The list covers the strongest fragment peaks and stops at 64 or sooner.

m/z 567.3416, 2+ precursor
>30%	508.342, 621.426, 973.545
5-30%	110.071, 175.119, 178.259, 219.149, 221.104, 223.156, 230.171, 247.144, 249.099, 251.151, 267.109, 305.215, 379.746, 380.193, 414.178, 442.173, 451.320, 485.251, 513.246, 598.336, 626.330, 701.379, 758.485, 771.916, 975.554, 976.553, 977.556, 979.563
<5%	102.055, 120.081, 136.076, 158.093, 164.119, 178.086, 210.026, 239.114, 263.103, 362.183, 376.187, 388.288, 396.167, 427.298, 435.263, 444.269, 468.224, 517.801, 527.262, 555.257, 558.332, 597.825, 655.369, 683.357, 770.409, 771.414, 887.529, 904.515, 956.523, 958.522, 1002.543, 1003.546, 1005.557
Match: VFEHIGK(tmtpro), probability 0.90
Formula: C47[13C]7H85N11[15N]2O13
Precursor mass error: +10.7 ppm
Share of listed intensity explained: 65%
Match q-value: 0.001
Matched peaks: 451.320 y1 | 508.342 y2 | 621.426 y3 | 758.485 y4 | 379.746 y4++ | 887.529 y5 | 444.269 y5++ | 517.801 y6++ | 247.144 b2 | 376.187 b3 | 513.246 b4 | 626.330 b5 | 683.357 b6 | 435.263 y5-H2O++ | 219.149 a2 | 485.251 a4 | 598.336 a5 | 558.332 precursor-H2O++ | 223.156 internal-HI-CO | 239.114 internal-EH-CO | 249.099 internal-EH-H2O | 251.151 internal-HI | 267.109 internal-EH | 362.183 internal-EHI-H2O | 380.193 internal-EHI | 396.167 internal-FEH-H2O | 414.178 internal-FEH | 527.262 internal-FEHI | 102.055 E immonium | 110.071 H immonium | 120.081 F immonium | 305.215 tag ion

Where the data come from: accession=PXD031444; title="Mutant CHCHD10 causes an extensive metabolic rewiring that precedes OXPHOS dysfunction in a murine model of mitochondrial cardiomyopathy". The sample is from Mus musculus. Conditions of this sample: material: heart. Digestion was done with trypsin. These are HCD spectra acquired on Orbitrap Fusion Lumos.